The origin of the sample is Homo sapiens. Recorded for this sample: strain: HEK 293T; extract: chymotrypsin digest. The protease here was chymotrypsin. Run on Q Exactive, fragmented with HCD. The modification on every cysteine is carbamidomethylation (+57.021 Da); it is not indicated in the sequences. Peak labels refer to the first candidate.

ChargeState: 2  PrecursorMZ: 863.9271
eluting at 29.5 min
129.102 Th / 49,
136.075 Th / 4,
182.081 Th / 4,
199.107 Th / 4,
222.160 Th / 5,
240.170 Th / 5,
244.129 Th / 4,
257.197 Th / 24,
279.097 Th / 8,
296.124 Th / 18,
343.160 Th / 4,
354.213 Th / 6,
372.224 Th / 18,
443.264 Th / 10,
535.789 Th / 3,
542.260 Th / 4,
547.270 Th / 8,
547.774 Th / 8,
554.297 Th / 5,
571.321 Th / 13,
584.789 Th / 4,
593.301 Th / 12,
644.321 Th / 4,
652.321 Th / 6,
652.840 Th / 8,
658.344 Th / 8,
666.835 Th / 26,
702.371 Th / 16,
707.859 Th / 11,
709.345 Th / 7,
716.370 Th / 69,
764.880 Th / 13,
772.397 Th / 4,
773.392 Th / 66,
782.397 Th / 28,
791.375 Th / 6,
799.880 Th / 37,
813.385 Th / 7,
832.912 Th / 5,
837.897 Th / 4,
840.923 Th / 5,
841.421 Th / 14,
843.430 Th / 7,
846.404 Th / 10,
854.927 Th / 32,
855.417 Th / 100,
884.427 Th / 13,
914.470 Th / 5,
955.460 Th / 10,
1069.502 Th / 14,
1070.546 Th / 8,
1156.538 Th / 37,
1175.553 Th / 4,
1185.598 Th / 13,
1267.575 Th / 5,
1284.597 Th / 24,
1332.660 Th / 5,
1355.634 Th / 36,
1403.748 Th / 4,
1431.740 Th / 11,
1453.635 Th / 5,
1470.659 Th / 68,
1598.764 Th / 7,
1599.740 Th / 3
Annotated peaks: y(1) (182.081); y(2) (296.124); y(4) (542.260); y(6) (813.385); y(7) (884.427); y(8) (955.460); y(9) (1069.502); y(10) (1156.538); y(11) (1284.597); y(12) (1355.634); y(13) (1470.659); y(14) (1598.764); y(14)^2+ (799.880); b(2) (257.197); b(3) (372.224); b(4) (443.264); b(5) (571.321); b(7) (772.397); b(8) (843.430); b(9) (914.470); b(10)^2+ (535.789); b(11) (1185.598); b(11)^2+ (593.301); b(12) (1332.660); b(12)^2+ (666.835); b(13) (1431.740); b(13)^2+ (716.370); b(14)^2+ (773.392); y(2)-NH3 (279.097); y(11)-NH3 (1267.575); y(13)-NH3 (1453.635); y(14)-NH3^2+ (791.375); b(2)-NH3 (240.170); b(3)-H2O (354.213); b(5)-NH3 (554.297); b(11)-NH3^2+ (584.789); b(13)-NH3^2+ (707.859); b(14)-NH3^2+ (764.880); parent-H2O^2+ (854.927); parent-NH3^2+ (855.417); int. KD (244.129); imm(Y) (136.075)
Assignment: KKDAQSNAARDFVNY
Assignment confidence: 99%
PTMs: none
Monoisotopic mass: 1725.8434 Da
Bonds covered: 14 of 14
From protein: ATP-dependent RNA helicase A (DHX9, Q08211)
Species: Homo sapiens
Neutral mass: 1725.840 Da
Specificity: one end was not made by the enzyme